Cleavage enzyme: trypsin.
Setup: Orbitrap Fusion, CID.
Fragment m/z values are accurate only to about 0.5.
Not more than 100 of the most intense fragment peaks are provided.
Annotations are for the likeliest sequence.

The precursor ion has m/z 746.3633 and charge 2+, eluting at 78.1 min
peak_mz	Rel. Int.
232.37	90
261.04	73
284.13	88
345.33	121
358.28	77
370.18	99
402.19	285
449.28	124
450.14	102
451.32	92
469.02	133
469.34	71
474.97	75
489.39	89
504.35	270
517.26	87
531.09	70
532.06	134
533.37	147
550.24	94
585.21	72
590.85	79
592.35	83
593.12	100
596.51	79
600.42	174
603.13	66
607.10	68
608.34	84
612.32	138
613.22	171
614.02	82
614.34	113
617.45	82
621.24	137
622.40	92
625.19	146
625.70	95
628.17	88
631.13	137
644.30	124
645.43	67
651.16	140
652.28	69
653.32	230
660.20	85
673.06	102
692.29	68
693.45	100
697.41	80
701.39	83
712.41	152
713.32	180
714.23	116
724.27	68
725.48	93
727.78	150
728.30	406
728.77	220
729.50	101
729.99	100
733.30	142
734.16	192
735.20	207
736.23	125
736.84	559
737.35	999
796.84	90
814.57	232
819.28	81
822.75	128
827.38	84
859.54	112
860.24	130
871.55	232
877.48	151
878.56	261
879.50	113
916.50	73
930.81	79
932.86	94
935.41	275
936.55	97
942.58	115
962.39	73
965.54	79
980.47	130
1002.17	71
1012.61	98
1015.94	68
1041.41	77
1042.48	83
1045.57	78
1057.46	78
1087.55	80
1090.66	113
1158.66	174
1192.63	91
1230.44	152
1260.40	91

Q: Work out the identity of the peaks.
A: y3 = 345.33, y4 = 402.19, y5 = 533.37, b5 = 550.24, b6 = 621.24, parent-18(2+) = 737.35, y8 = 814.57, y9 = 871.55, y10 = 942.58, y11 = 1057.46, y12 = 1158.66

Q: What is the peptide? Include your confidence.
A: SVM[Oxidation]TDAGPALMGIGR, very strong

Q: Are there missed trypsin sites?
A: None were missed.

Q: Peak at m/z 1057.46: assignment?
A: The peak at m/z 1057.46 is the ion y11, which here means the last 11 residues (DAGPALMGIGR), charge 1+.